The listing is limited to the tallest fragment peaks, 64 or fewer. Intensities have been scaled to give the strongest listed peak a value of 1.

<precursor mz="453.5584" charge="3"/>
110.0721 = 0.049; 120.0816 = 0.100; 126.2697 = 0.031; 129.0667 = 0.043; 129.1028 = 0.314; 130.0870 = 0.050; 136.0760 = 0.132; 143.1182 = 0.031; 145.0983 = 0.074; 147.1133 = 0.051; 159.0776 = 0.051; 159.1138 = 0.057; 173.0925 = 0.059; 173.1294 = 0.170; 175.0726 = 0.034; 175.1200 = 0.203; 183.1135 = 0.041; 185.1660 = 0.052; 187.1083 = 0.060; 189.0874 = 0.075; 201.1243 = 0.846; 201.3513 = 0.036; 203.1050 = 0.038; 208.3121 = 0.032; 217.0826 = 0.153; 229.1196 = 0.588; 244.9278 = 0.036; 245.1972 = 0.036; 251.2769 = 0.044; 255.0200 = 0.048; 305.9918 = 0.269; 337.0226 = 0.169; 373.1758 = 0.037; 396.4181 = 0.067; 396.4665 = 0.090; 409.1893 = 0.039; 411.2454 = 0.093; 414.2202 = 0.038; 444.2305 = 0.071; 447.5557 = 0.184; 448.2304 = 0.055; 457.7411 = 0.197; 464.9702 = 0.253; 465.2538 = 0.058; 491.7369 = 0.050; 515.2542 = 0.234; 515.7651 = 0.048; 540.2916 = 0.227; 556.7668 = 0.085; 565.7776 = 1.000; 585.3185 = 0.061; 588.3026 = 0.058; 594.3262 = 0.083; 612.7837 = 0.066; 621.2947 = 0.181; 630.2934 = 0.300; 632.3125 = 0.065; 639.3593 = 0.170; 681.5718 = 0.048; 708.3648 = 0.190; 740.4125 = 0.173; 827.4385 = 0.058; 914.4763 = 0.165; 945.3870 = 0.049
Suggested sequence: VETDSSTVEHVR
Estimated confidence: 0.99
Mods: none
Formula: C55H91N17O23
Theoretical neutral mass: 1357.6474 Da
Precursor mass error: +4.4 ppm
Explained intensity: 60%
Organism: Homo sapiens
Observed mass: 1357.653 Da
Annotation: Imm-H = 110.0721, int. SS = 175.0726, y1 = 175.1200, int. ST = 189.0874, a2 = 201.1243, int. TD = 217.0826, b2 = 229.1196, y3 = 411.2454, y7^2 = 414.2202, prec-H2O^3 = 447.5557, y8^2 = 457.7411, y9^2 = 515.2542, y4 = 540.2916, y10-H2O^2 = 556.7668, y10^2 = 565.7776, y11-H2O^2 = 621.2947, y11^2 = 630.2934, y5 = 639.3593, y6 = 740.4125, y7 = 827.4385, y8 = 914.4763

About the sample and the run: The sample under study is from Homo sapiens. The peptide ions were fragmented by HCD.